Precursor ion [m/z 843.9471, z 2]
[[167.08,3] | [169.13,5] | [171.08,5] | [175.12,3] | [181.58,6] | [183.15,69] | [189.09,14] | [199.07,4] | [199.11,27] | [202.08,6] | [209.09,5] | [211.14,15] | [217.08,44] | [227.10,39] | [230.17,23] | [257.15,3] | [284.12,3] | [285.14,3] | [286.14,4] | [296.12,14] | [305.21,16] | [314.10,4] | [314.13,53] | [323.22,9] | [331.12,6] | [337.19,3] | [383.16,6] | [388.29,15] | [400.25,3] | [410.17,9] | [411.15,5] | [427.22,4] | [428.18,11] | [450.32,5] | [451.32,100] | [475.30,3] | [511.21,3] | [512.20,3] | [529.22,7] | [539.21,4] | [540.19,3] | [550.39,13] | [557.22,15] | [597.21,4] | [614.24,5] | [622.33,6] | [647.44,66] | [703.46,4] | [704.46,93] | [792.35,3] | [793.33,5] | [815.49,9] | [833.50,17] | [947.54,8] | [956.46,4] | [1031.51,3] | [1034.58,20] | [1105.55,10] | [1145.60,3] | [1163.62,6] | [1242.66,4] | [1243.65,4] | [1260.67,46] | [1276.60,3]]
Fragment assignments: 451.32 y1 | 550.39 y2 | 647.44 y3 | 704.46 y4 | 833.50 y5 | 947.54 y6 | 1034.58 y7 | 1163.62 y8 | 1260.67 y9 | 217.08 b2 | 314.13 b3 | 427.22 b4 | 815.49 y5-18 | 1145.60 y8-18 | 1242.66 y9-18 | 1243.65 y9-17 | 622.33 y9-17^2 | 199.07 b2-18 | 296.12 b3-18 | 189.09 a2 | 286.14 a3 | 183.15 int PI-28 | 199.11 int EP-28 | 202.08 int SN | 209.09 int EP-18 | 211.14 int PI | 227.10 int EP | 284.12 int EGP | 331.12 int ESN | 428.18 int PESN | 557.22 int PESNE | 614.24 int PESNEG | 305.21 whole tag
Putative IDs:
* SEPIPESNEGPVK(+304.21), 99%
Molecular formula: C67[13C]7H120N16[15N]2O26
Matched intensity: 81%
Bond coverage: 11 of 12
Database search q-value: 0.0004
Taxon: Mus musculus
Precursor neutral mass: 1685.880 Da
Order taken from the database: S1-E2

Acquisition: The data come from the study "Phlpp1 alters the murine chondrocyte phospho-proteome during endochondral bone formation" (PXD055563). Derived from Mus musculus. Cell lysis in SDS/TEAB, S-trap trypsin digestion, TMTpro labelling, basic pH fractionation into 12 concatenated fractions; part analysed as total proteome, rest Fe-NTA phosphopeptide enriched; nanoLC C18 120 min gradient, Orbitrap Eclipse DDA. The enzyme used for digestion was trypsin.